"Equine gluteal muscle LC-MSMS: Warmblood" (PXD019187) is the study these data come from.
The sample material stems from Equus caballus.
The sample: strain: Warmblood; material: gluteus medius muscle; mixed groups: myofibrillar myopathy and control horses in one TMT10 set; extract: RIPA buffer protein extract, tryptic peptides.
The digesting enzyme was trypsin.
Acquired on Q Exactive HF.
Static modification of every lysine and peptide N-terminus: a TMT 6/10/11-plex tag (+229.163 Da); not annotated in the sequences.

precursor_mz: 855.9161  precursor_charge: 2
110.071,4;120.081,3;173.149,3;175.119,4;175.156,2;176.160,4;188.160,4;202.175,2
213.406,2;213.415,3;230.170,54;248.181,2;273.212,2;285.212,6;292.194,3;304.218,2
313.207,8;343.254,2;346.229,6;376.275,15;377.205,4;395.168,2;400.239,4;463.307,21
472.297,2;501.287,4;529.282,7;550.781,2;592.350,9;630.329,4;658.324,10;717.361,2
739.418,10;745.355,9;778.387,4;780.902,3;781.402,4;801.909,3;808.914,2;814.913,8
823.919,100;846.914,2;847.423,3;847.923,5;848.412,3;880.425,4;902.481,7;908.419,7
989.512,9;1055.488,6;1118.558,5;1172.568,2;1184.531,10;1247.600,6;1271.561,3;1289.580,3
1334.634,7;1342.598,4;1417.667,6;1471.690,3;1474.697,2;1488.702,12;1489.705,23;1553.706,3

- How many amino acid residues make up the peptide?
  It has 10 residues.

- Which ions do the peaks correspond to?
  120.081 [imm(F)], 230.170 [intact tag], 376.275 [y1], 377.205 [b1], 400.239 [b2-CH4SO], 463.307 [y2], 529.282 [b3-CH4SO], 550.781 [y7-H2O^2], 592.350 [y3], 658.324 [b4-CH4SO], 739.418 [y4], 745.355 [b5-CH4SO], 823.919 [parent-CH4SO^2], 846.914 [parent-H2O^2], 847.423 [parent-H2O^2 iso1], 847.923 [parent-H2O^2 iso2], 902.481 [y5], 908.419 [b6-CH4SO], 989.512 [y6], 1055.488 [b7-CH4SO], 1118.558 [y7], 1184.531 [b8-CH4SO], 1247.600 [y8], 1271.561 [b9-CH4SO], 1334.634 [y9]

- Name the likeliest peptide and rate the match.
  * M(ox)SEESYFESK (confidence 99%)

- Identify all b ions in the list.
  b1.

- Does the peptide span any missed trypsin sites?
  No site was missed.

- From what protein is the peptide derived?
  Mitogen-activated protein kinase kinase kinase 20 (MAP3K20, A0A3Q2LJQ7), residues 357 to 366.

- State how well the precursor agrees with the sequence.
  Using the theoretical m/z of 855.9185, one obtains an error of -2.8 ppm.